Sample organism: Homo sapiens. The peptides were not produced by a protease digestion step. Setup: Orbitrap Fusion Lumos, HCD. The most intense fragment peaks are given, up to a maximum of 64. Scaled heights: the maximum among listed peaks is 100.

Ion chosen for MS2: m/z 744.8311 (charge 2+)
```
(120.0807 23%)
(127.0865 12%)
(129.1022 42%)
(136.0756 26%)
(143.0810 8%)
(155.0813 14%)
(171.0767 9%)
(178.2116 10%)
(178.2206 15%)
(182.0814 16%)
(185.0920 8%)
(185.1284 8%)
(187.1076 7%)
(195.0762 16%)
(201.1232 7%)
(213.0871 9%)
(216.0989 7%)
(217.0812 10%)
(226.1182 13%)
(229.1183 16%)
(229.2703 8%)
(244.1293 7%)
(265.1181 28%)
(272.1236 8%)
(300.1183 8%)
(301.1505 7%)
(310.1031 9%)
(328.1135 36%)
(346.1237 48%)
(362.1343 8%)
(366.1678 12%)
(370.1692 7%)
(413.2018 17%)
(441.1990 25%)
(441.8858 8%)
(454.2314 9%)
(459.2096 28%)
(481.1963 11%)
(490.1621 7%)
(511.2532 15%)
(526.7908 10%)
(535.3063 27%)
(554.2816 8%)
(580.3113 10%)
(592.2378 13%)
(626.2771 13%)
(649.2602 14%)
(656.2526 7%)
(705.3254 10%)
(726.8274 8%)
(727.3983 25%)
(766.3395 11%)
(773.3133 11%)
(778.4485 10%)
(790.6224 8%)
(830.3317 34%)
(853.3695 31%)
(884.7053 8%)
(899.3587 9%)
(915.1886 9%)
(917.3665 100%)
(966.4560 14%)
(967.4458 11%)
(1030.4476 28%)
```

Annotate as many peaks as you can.
- 917.3665: y9+
- 346.1237: b3+
- 328.1135: b3-H2O+
- 830.3317: y8+
- 853.3695: y9-CH4SO+
- 459.2096: b4+
- 1030.4476: y10+
- 136.0756: immonium Y
- 441.1990: b4-H2O+
- 229.1183: int DL
- 182.0814: y1+
- 511.2532: y5+
- 966.4560: y10-CH4SO+
- 626.2771: y6+
- 773.3133: y7+
- 766.3395: y8-CH4SO+
- 217.0812: int TD
- 454.2314: y4+
- 899.3587: y9-H2O+
- 213.0871: b2-H2O+
- 554.2816: b5-H2O+
- 301.1505: int DGK
- 201.1232: int LS

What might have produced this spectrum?
ETDLLSGM[+15.9949]DGKGSY (99%)

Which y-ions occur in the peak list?
y1, y4, y5, y6, y7, y8, y9 and y10.

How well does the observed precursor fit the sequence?
Compared with the calculated m/z (744.8298), the error amounts to +1.8 ppm.

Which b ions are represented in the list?
b3 and b4.

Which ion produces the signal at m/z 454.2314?
m/z 454.2314 is due to y4+, that is, the last 4 residues (KGSY), charge 1+.